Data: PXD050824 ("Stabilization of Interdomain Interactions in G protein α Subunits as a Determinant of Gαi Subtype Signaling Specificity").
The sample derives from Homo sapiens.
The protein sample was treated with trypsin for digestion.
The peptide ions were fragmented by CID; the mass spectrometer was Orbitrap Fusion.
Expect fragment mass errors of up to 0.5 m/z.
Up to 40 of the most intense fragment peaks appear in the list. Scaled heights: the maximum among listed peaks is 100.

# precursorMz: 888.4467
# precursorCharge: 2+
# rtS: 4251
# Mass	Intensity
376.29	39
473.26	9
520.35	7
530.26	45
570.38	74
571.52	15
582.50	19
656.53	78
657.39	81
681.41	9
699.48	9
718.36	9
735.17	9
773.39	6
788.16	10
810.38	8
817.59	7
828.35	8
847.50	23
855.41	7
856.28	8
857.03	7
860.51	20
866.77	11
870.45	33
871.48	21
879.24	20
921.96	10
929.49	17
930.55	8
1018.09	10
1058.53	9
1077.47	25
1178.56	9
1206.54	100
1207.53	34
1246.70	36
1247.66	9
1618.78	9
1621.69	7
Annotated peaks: 376.29 [y1+] | 473.26 [y2+] | 570.38 [y3+] | 699.48 [y4+] | 828.35 [y5+] | 929.49 [y6+] | 1058.53 [y7+] | 1246.70 [y9+] | 530.26 [b4+] | 718.36 [b6+] | 847.50 [b7+] | 1077.47 [b9+] | 1206.54 [b10+] | 810.38 [y5-H2O+] | 1178.56 [a10+] | 681.41 [y4-H2O+ or y10++] | 879.24 [precursor-H2O++] | 571.52 [y3+ isotope] | 930.55 [y6+ isotope] | 1207.53 [b10+ isotope] | 1247.66 [y9+ isotope]
Possible identities:
1. [TMT6plex]-GAGDGMETEEPPK[TMT6plex] 99%
Molecular formula: C69[13C]8H124N16[15N]2O27S; Calculated mass: 1774.8813 Da; Mass error: -1.4 ppm; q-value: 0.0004; Source protein: Golgin-45 (BLZF1, Q9H2G9); Order not shown by the fragments: G1-D4, G5-M6